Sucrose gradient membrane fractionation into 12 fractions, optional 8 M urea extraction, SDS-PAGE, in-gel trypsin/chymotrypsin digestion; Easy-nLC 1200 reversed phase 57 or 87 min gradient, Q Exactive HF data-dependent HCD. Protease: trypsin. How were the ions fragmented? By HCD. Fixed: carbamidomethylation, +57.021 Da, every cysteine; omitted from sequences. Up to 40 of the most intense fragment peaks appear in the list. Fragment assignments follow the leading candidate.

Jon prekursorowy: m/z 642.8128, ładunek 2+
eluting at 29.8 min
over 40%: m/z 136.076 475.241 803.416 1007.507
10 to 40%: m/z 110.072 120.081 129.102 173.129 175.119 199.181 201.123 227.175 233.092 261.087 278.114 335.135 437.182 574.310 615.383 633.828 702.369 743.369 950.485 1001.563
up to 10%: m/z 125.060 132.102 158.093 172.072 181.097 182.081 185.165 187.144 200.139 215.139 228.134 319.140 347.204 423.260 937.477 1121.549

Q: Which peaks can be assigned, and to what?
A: 175.119 y1 +R; 475.241 y4 +GGW; 574.310 y5 +V; 702.369 y6 +Q; 803.416 y7 +T; 950.485 y8 +F; 1007.507 y9 +G; 1121.549 y10 +N; 278.114 b2 +YN; 335.135 b3 +G; 158.093 y1-NH3; 261.087 b2-NH3; 172.072 int. NG; 200.139 int. QV-CO; 228.134 int. QV; 319.140 int. NGF; 120.081 imm(F); 136.076 imm(Y)

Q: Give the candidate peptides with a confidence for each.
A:
1. YNGFTQVGGWR: firm, 99%

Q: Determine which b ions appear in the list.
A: b2 and b3.

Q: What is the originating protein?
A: Major outer membrane protein (NCTC12000_03175, A0A378K875), residues 61 to 71.

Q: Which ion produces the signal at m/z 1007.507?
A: At m/z 1007.507: y9, corresponding to the last 9 residues (GFTQVGGWR), charge 1+.

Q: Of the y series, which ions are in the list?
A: y1, y4, y5, y6, y7, y8, y9 and y10.